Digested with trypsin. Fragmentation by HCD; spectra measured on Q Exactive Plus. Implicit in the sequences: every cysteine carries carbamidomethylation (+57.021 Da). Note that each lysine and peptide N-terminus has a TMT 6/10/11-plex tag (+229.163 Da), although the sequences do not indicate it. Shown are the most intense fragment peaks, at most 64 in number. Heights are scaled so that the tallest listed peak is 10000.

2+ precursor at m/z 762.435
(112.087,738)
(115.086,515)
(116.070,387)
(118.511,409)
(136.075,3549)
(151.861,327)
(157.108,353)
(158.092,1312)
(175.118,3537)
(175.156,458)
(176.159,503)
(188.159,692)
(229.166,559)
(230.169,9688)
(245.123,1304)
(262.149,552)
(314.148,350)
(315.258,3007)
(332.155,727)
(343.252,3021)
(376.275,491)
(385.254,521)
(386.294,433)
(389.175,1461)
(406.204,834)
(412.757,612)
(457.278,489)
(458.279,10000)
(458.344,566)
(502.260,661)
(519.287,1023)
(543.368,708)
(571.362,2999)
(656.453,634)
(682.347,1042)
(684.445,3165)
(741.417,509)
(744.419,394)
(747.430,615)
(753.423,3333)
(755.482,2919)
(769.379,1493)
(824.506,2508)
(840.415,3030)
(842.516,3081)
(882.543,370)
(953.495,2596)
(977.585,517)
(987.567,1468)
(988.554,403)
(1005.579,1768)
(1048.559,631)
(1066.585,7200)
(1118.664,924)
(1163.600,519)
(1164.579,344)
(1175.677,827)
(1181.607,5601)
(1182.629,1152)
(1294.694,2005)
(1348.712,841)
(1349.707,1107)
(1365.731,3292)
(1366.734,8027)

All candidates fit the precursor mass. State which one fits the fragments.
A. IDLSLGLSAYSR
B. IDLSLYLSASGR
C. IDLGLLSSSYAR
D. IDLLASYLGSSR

Choice D, IDLLASYLGSSR. b and y ions matched in the spectrum: 8 for A, 7 for B, 7 for C and 19 for D.

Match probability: 99%
Peak annotations:
112.087	immonium R-NH3
136.075	immonium Y
157.108	y1-H2O
158.092	y1-NH3
175.118	y1
230.169	cleaved tag
245.123	y2-NH3
262.149	y2
315.258	a1
332.155	y3-NH3
343.252	b1
389.175	y4-NH3
406.204	y4
458.279	b2
502.260	y5-NH3
519.287	y5
543.368	a3
571.362	b3
656.453	a4
682.347	y6
684.445	b4
753.423	prec-H2O^2
755.482	b5
769.379	y7
824.506	b6-H2O
840.415	y8
842.516	b6
953.495	y9
977.585	a7
987.567	b7-H2O
1005.579	b7
1066.585	y10
1118.664	b8
1163.600	y11-H2O
1164.579	y11-NH3
1175.677	b9
1181.607	y11